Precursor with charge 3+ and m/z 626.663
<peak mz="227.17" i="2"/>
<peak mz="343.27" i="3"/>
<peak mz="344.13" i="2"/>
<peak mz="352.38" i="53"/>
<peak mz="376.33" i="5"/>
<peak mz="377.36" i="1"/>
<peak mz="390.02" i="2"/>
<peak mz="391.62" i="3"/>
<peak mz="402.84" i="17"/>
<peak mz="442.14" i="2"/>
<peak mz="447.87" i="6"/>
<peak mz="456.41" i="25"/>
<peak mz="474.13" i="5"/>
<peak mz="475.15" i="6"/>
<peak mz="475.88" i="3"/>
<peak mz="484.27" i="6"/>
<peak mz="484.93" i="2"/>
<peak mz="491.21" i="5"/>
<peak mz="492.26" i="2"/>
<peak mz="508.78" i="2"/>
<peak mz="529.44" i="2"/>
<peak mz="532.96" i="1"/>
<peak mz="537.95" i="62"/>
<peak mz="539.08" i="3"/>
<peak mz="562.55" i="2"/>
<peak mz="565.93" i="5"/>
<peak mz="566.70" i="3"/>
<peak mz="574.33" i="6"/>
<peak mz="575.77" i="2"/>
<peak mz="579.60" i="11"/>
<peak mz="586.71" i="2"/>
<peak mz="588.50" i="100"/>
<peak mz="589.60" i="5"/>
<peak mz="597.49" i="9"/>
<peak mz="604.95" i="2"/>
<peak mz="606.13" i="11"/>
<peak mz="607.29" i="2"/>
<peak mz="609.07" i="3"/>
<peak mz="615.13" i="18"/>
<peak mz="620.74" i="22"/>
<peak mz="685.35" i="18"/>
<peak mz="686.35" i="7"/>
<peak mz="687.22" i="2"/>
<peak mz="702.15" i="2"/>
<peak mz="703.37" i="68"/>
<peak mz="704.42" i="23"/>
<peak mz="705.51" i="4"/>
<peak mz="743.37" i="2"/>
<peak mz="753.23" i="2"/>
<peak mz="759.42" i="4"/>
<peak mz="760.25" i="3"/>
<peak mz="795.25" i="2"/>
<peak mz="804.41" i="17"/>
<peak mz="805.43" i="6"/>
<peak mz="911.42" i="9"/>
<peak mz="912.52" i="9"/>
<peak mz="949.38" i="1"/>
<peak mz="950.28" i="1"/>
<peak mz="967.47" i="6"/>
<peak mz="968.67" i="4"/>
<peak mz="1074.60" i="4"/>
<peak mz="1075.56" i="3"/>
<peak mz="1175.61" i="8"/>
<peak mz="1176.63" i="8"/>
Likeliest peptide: (tmt)-MIPNPEYTPDDK(tmt)
Est. probability: 99%
Modifications: a TMT 6/10/11-plex tag on the N-terminus and a TMT 6/10/11-plex tag on K12 | Calculated mass: 1876.9646 Da | Explained intensity: 74% | Cleavages seen: 8 of 11 | Protein: Calnexin 1 (PAPYR_8154, A0ABQ8UFE8) | Measured neutral mass: 1876.967 Da
Marked peaks: 588.50 b8^2, 703.37 y4, 537.95 b7^2, 352.38 y4^2, 456.41 b6^2, 704.42 y4 iso1, 620.74 prec-H2O^3, 804.41 y5, 402.84 y5^2, 606.13 y3, 911.42 b6, 597.49 y8^2, 1175.61 b8, 805.43 y5 iso1, 484.27 y6^2, 967.47 y6, 376.33 y1, 491.21 y2, 1074.60 b7, 968.67 y6 iso1, 759.42 y11^2, 1075.56 b7 iso1, 607.29 y3 iso1, 492.26 y2 iso1, 377.36 y1 iso1

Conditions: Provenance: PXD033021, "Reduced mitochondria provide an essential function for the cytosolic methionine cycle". Species: Paratrimastix pyriformis. Conditions of this sample: material: cells; tmt channels: differential centrifugation subcellular fractions (LOPIT). The proteins had been digested by trypsin. Note that the data were acquired on Orbitrap Fusion with CID fragmentation. Expect fragment mass errors of up to 0.5 m/z.